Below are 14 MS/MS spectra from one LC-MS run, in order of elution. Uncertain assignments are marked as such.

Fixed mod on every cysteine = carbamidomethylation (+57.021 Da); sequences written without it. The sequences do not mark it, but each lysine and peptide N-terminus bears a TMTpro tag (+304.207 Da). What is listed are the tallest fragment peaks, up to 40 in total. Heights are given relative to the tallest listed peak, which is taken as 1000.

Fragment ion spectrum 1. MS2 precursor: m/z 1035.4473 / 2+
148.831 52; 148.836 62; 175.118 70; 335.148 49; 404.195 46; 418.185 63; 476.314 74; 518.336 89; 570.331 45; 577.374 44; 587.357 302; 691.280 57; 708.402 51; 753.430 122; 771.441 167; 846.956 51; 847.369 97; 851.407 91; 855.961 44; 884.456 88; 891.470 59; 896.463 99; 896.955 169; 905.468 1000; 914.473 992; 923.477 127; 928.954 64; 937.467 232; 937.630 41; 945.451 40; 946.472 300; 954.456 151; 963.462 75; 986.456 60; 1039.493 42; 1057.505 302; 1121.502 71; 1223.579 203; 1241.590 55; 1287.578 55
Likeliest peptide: GRS(+79.97)PS(+79.97)PIGVGSEM(+15.99)CR
Confidence in the match: favoured, 70%
Lower-ranked matches: GRS(+79.97)PSPIGVGS(+79.97)EM(+15.99)CR (outside chance, 20%)
The site of the modification is ambiguous.
Matched peaks for the first candidate: 175.118 is y1 | 335.148 is y2 | 1121.502 is y10 | 518.336 is b2 | 418.185 is y3-CH4SO | 691.280 is y6-CH4SO | 847.369 is y8-CH4SO | 1057.505 is y10-CH4SO | 1287.578 is y12-H3PO4 | 587.357 is b3-H3PO4 | 851.407 is b5-H3PO4 | 986.456 is prec-H3PO4 2+

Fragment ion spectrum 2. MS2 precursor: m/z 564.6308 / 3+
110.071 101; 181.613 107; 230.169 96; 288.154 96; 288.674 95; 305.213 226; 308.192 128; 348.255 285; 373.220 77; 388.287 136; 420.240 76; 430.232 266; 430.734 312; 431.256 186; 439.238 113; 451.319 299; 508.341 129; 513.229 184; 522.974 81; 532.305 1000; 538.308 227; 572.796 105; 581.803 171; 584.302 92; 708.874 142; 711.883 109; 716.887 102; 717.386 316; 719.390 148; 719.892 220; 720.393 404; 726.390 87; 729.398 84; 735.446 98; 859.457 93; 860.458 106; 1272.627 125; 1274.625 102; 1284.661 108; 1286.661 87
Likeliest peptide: DRVS(+79.97)DFHK
Confidence in the match: secure, 99%
Theoretical neutral mass: 1690.8689 Da
Stretches of unproven order: V3-D5, F6-H7
Matched peaks: 451.319 is y1 | 735.446 is y3 | 420.240 is b1 | 288.674 is b2 2+ | 859.457 is b5-H3PO4 | 430.232 is b5-H3PO4 2+ | 110.071 is Imm-H | 305.213 is tag ion

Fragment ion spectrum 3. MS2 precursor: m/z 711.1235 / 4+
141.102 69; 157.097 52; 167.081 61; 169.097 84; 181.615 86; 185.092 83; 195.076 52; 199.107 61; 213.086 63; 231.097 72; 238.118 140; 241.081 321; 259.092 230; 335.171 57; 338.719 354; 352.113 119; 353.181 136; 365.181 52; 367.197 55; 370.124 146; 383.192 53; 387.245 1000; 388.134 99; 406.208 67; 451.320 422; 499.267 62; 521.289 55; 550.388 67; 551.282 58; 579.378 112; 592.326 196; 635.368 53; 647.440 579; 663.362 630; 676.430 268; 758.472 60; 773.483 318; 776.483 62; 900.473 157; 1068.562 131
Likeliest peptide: ESAAPAS(+79.97)PAPSPAPSPTPAPPQK
Confidence in the match: probable, 85%
Theoretical neutral mass: 2840.4607 Da
Stretches of unproven order: E1-S2, P5-A19
Matched peaks: 451.320 is y1 | 579.378 is y2 | 676.430 is y3 | 338.719 is y3 2+ | 773.483 is y4 | 387.245 is y4 2+ | 521.289 is b2 | 592.326 is b3 | 663.362 is b4 | 900.473 is b7-H3PO4 | 1068.562 is b9-H3PO4 | 635.368 is a4 | 141.102 is int AP-CO | 157.097 is int PS-CO | 167.081 is int PS-H2O | 169.097 is int AP | 185.092 is int PS | 199.107 is int PT | 353.181 is int PAPS | 367.197 is int PTPA | 383.192 is int PSPT | 551.282 is int PAPSPT

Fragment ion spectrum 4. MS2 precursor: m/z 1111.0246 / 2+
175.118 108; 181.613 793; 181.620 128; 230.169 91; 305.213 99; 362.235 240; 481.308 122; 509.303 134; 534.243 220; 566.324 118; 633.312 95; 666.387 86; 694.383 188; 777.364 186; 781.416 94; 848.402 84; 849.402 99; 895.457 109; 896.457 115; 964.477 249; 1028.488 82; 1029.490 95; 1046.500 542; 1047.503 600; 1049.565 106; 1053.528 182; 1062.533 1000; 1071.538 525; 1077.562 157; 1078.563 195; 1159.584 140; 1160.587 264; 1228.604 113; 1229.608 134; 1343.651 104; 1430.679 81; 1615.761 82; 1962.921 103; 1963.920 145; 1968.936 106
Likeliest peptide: GFGQSNS(+79.97)LPTAGSVGGGMGR
Confidence in the match: secure, 99%
Theoretical neutral mass: 2220.0319 Da
Stretches of unproven order: P9-T10, G12-S13, G15-G19
Matched peaks: 175.118 is y1 | 534.243 is y6 | 633.312 is y7 | 777.364 is y9 | 848.402 is y10 | 1046.500 is y12 | 1159.584 is y13 | 362.235 is b1 | 509.303 is b2 | 566.324 is b3 | 694.383 is b4 | 781.416 is b5 | 895.457 is b6 | 1028.488 is y12-H2O | 1228.604 is y14-H3PO4 | 964.477 is b7-H3PO4 | 1077.562 is b8-H3PO4 | 481.308 is a2 | 666.387 is a4 | 305.213 is tag ion | 896.457 is b6 M+1 | 1029.490 is y12-H2O M+1 | 1047.503 is y12 M+1 | 1078.563 is b8-H3PO4 M+1 | 1229.608 is y14-H3PO4 M+1

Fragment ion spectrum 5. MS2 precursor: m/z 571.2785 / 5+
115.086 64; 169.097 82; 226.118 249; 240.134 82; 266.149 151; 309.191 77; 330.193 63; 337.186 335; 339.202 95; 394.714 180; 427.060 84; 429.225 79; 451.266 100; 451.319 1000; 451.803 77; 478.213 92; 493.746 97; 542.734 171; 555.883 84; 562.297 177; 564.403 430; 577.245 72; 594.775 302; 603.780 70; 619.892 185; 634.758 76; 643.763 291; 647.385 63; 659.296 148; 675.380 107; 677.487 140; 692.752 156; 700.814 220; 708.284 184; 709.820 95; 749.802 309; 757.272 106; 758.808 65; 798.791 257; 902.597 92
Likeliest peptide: RES(+79.97)ES(+79.97)ESDETPPAAPQLIK
Confidence in the match: secure, 98%
Theoretical neutral mass: 2851.3539 Da
Stretches of unproven order: R1-D8, P11-A14, P15-Q16
Matched peaks: 451.319 is y1 | 564.403 is y2 | 677.487 is y3 | 902.597 is y5 | 451.803 is y5 2+ | 619.892 is y9 2+ | 692.752 is b8 2+ | 757.272 is b9 2+ | 330.193 is b3-H3PO4 2+ | 394.714 is b4-H3PO4 2+ | 478.213 is b5-H3PO4 2+ | 542.734 is b6-H3PO4 2+ | 643.763 is b8-H3PO4 2+ | 708.284 is b9-H3PO4 2+ | 758.808 is b10-H3PO4 2+ | 798.791 is b10-H2O 2+ | 169.097 is int PA | 226.118 is int PQ | 240.134 is int PAA | 266.149 is int PPA | 337.186 is int PPAA | 339.202 is int PQL | 562.297 is int PPAAPQ

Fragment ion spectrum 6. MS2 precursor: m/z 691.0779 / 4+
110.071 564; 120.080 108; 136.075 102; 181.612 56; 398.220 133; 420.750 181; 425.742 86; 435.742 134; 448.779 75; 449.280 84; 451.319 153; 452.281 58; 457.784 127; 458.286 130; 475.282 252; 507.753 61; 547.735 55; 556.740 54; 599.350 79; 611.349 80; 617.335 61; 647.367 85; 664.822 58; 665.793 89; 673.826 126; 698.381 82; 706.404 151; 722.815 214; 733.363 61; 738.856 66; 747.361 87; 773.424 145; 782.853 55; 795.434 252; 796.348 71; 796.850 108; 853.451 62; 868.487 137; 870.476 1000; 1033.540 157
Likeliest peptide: TS(+79.97)PMSHSFANFHYPGVQNLSR
Confidence in the match: uncertain, 60%
Lower-ranked matches: T(+79.97)SPMSHSFANFHYPGVQNLSR (outside chance, 15%); TSPMS(+79.97)HSFANFHYPGVQNLSR (outside chance, 5%); TSPMSHS(+79.97)FANFHYPGVQNLSR (outside chance, 5%)
The site of the modification is ambiguous.
Matched peaks for the first candidate: 617.335 is y5 | 773.424 is y7 | 870.476 is y8 | 435.742 is y8 2+ | 1033.540 is y9 | 556.740 is b7 2+ | 665.793 is b9 2+ | 722.815 is b10 2+ | 796.348 is b11 2+ | 853.451 is y8-NH3 | 475.282 is b2-H3PO4 | 507.753 is b7-H3PO4 2+ | 547.735 is b7-H2O 2+ | 673.826 is b10-H3PO4 2+ | 747.361 is b11-H3PO4 2+ | 110.071 is Imm-H | 120.080 is Imm-F | 136.075 is Imm-Y | 796.850 is b11 2+ M+1

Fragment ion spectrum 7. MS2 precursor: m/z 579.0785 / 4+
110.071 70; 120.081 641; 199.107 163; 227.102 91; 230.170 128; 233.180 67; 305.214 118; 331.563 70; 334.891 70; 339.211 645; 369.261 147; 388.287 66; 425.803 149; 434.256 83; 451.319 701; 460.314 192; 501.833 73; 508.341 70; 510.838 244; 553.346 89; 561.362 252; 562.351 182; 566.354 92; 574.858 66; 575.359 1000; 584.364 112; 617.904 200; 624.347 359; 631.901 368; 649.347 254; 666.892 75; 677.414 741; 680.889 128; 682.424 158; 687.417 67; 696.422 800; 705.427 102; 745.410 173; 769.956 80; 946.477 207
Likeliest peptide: KIS(+79.97)TEIEFPEK
Confidence in the match: probable, 95%
Theoretical neutral mass: 2312.2851 Da
Stretches of unproven order: S3-E5, P9-E10
Matched peaks: 451.319 is y1 | 677.414 is y3 | 339.211 is y3 2+ | 369.261 is b1 2+ | 425.803 is b2 2+ | 624.347 is b5 2+ | 680.889 is b6 2+ | 745.410 is b7 2+ | 562.351 is y2-H2O | 460.314 is b3-H3PO4 2+ | 510.838 is b4-H3PO4 2+ | 575.359 is b5-H3PO4 2+ | 631.901 is b6-H3PO4 2+ | 696.422 is b7-H3PO4 2+ | 769.956 is b8-H3PO4 2+ | 199.107 is int PE-CO | 227.102 is int PE | 120.081 is Imm-F | 305.214 is tag ion

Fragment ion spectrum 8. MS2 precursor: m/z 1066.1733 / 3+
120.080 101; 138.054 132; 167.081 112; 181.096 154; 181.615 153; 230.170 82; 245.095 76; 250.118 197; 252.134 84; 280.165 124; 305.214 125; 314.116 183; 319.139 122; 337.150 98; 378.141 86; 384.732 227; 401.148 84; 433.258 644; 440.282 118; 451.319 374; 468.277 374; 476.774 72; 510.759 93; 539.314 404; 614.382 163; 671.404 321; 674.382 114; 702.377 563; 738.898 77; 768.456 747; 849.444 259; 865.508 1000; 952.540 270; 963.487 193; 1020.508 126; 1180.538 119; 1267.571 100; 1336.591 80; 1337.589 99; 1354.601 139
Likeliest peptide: YAYFNGCSSPTAPLS(+79.97)PM(+15.99)SPPGYK
Confidence in the match: probable, 85%
Lower-ranked matches: YAYFNGCSSPT(+79.97)APLSPM(+15.99)SPPGYK (outside chance, 5%)
The site of the modification is ambiguous.
Theoretical neutral mass: 3195.4944 Da
Stretches of unproven order: P10-M17
Matched peaks for the first candidate: 451.319 is y1 | 614.382 is y2 | 671.404 is y3 | 768.456 is y4 | 384.732 is y4 2+ | 865.508 is y5 | 433.258 is y5 2+ | 952.540 is y6 | 476.774 is y6 2+ | 468.277 is b1 | 539.314 is b2 | 702.377 is b3 | 849.444 is b4 | 963.487 is b5 | 1020.508 is b6 | 1180.538 is b7 | 1267.571 is b8 | 1354.601 is b9 | 1336.591 is b9-H2O | 440.282 is a1 | 674.382 is a3 | 245.095 is int PM(+15.99) | 252.134 is int PPG | 319.139 is int FNG | 378.141 is int PLS(+79.97) | 120.080 is Imm-F | 305.214 is tag ion | 1337.589 is b9-H2O M+1

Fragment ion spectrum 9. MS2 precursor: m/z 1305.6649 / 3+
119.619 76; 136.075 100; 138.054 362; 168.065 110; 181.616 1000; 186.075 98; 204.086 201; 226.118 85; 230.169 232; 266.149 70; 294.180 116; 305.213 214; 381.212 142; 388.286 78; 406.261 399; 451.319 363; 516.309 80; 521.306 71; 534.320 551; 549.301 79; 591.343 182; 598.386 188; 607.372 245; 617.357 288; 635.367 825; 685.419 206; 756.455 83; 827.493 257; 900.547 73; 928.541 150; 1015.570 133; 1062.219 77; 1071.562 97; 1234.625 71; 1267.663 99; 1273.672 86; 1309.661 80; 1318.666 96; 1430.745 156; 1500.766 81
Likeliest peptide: TQTPPVSPAPQPTEERLPSS(+79.97)PVYEDAASFK
Confidence in the match: favoured, 65%
Lower-ranked matches: TQTPPVSPAPQPTEERLPS(+79.97)SPVYEDAASFK (outside chance, 10%); TQTPPVSPAPQPT(+79.97)EERLPSSPVYEDAASFK (outside chance, 5%)
The site of the modification is ambiguous.
Matched peaks for the first candidate: 451.319 is y1 | 598.386 is y2 | 685.419 is y3 | 756.455 is y4 | 827.493 is y5 | 1071.562 is y7 | 1234.625 is y8 | 1430.745 is y10 | 406.261 is b1 | 534.320 is b2 | 635.367 is b3 | 928.541 is b6 | 1015.570 is b7 | 516.309 is b2-H2O | 617.357 is b3-H2O | 607.372 is a3 | 900.547 is a6 | 226.118 is int PQ | 266.149 is int PAP | 294.180 is int PPV | 381.212 is int PPVS | 549.301 is int PPVSPA | 136.075 is Imm-Y | 305.213 is tag ion

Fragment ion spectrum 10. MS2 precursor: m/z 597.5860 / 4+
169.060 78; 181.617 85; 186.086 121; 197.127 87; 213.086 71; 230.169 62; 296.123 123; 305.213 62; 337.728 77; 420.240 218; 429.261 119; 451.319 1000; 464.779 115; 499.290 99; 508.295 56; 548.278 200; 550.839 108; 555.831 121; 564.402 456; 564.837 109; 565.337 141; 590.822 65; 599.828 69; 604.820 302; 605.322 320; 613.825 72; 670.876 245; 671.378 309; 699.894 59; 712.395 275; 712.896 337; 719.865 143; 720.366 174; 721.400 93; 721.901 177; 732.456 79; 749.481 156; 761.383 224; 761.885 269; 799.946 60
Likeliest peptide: DVRLS(+79.97)ASLPDTVGQLK
Confidence in the match: secure, 98%
Theoretical neutral mass: 2386.3118 Da
Stretches of unproven order: V2-L8, P9-D10, T11-V12, G13-Q14
Matched peaks: 451.319 is y1 | 564.402 is y2 | 749.481 is y4 | 420.240 is b1 | 613.825 is b8 2+ | 719.865 is b10 2+ | 732.456 is y4-NH3 | 429.261 is b5-H3PO4 2+ | 464.779 is b6-H3PO4 2+ | 508.295 is b7-H3PO4 2+ | 548.278 is b7-H2O 2+ | 564.837 is b8-H3PO4 2+ | 604.820 is b8-H2O 2+ | 670.876 is b10-H3PO4 2+ | 721.400 is b11-H3PO4 2+ | 761.383 is b11-H2O 2+ | 186.086 is int GQ | 213.086 is int PD | 305.213 is tag ion | 565.337 is b8-H3PO4 2+ M+1 | 605.322 is b8-H2O 2+ M+1 | 671.378 is b10-H3PO4 2+ M+1 | 720.366 is b10 2+ M+1 | 761.885 is b11-H2O 2+ M+1

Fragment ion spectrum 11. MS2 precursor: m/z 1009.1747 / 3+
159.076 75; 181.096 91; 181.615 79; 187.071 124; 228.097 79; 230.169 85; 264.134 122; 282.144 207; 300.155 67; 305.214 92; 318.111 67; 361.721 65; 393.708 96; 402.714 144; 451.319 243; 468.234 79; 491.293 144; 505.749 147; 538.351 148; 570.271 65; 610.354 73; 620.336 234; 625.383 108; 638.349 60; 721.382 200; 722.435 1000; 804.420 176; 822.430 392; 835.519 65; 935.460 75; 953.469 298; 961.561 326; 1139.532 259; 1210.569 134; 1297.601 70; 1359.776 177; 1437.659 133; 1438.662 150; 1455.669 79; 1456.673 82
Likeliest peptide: WETTMGEASASIPTTVGS(+79.97)LPSSK
Confidence in the match: probable, 90%
Theoretical neutral mass: 3024.5012 Da
Stretches of unproven order: G6-E7, A10-S11, I12-S18
Matched peaks: 451.319 is y1 | 538.351 is y2 | 625.383 is y3 | 722.435 is y4 | 361.721 is y4 2+ | 835.519 is y5 | 491.293 is b1 | 620.336 is b2 | 721.382 is b3 | 822.430 is b4 | 953.469 is b5 | 1139.532 is b7 | 1210.569 is b8 | 1297.601 is b9 | 1455.669 is b11 | 961.561 is y7-H3PO4 | 1359.776 is y11-H3PO4 | 804.420 is b4-H2O | 935.460 is b5-H2O | 1437.659 is b11-H2O | 159.076 is int AS | 187.071 is int GE | 282.144 is int PTT-H2O | 300.155 is int PTT | 318.111 is int MGE | 305.214 is tag ion | 1438.662 is b11-H2O M+1 | 1456.673 is b11 M+1

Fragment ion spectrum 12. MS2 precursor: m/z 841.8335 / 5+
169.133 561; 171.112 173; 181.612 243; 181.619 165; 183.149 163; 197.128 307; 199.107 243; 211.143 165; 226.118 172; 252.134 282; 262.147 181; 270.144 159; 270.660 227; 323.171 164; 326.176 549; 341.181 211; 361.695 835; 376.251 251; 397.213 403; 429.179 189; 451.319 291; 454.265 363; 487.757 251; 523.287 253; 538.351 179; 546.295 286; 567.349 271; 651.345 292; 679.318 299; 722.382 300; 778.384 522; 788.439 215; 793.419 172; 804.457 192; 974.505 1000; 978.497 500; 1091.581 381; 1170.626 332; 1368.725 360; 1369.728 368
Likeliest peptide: AM(+15.99)QAAGQIPATALLPTM(+15.99)TPDGLAVT(+79.97)PTPVPVVGSQMTR
Confidence in the match: outside chance, 35%
Lower-ranked matches: AM(+15.99)QAAGQIPATALLPTM(+15.99)T(+79.97)PDGLAVTPTPVPVVGSQMTR (outside chance, 30%); AM(+15.99)QAAGQIPAT(+79.97)ALLPTM(+15.99)TPDGLAVTPTPVPVVGSQMTR (outside chance, 15%); AM(+15.99)QAAGQIPATALLPT(+79.97)M(+15.99)TPDGLAVTPTPVPVVGSQMTR (outside chance, 5%)
The site of the modification is ambiguous.
Matched peaks for the first candidate: 679.318 is y6 | 778.384 is y7 | 974.505 is y9 | 487.757 is y9 2+ | 1170.626 is y11 | 1368.725 is y13 | 376.251 is b1 | 523.287 is b2 | 651.345 is b3 | 722.382 is b4 | 793.419 is b5 | 978.497 is b7 | 1091.581 is b8 | 252.134 is int PAT-H2O | 270.144 is int PAT | 341.181 is int PATA | 454.265 is int PATAL | 567.349 is int PATALL | 1369.728 is y13 M+1

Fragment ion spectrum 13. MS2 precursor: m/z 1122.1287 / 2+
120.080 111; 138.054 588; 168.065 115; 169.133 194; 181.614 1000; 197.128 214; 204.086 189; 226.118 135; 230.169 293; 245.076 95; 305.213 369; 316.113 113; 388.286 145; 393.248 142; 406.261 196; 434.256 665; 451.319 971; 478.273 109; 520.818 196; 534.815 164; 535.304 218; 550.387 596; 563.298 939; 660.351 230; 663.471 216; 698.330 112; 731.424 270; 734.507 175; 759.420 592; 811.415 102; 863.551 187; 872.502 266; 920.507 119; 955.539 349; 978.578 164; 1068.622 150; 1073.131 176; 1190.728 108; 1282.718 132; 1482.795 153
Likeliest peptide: EEPVLT(+79.97)LVDEAIVK
Confidence in the match: secure, 99%
Theoretical neutral mass: 2242.2359 Da
Stretches of unproven order: L7-V8
Matched peaks: 451.319 is y1 | 550.387 is y2 | 663.471 is y3 | 734.507 is y4 | 863.551 is y5 | 978.578 is y6 | 1190.728 is y8 | 434.256 is b1 | 563.298 is b2 | 660.351 is b3 | 759.420 is b4 | 872.502 is b5 | 955.539 is b6-H3PO4 | 1068.622 is b7-H3PO4 | 1282.718 is b9-H3PO4 | 1482.795 is b11-H3PO4 | 406.261 is a1 | 535.304 is a2 | 731.424 is a4 | 1073.131 is prec-H3PO4 2+ | 169.133 is int PV-CO | 197.128 is int PV | 245.076 is int DE | 316.113 is int DEA | 305.213 is tag ion

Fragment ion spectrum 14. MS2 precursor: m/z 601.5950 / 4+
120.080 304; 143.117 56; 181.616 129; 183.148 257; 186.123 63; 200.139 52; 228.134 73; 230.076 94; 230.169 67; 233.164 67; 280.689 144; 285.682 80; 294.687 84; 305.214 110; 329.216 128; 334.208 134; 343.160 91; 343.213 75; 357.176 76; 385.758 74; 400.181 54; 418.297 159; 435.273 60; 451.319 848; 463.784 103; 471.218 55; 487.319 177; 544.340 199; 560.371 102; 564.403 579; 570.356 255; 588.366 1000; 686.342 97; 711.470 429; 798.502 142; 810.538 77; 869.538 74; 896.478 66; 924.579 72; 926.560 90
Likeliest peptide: LS(+79.97)TPIAGLDNINVFLK
Confidence in the match: favoured, 80%
Lower-ranked matches: LST(+79.97)PIAGLDNINVFLK (outside chance, 20%)
The site of the modification is ambiguous.
Matched peaks for the first candidate: 451.319 is y1 | 564.403 is y2 | 711.470 is y3 | 810.538 is y4 | 924.579 is y5 | 418.297 is b1 | 686.342 is b3 | 896.478 is b5 | 487.319 is b2-H3PO4 | 588.366 is b3-H3PO4 | 798.502 is b5-H3PO4 | 869.538 is b6-H3PO4 | 926.560 is b7-H3PO4 | 200.139 is int NI-CO | 228.134 is int NI | 230.076 is int DN | 343.160 is int LDN | 357.176 is int AGLD | 400.181 is int GLDN | 120.080 is Imm-F | 305.214 is tag ion

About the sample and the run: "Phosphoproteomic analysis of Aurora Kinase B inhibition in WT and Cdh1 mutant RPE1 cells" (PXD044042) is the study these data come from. The sample analysed here came from Homo sapiens. Recorded for this sample: strain: RPE1; material: cells; tmt mix: wild type and Cdh1 mutant, barasertib and untreated. The proteins had been digested by trypsin. For these measurements the instrument was Orbitrap Eclipse and fragmentation was done by HCD.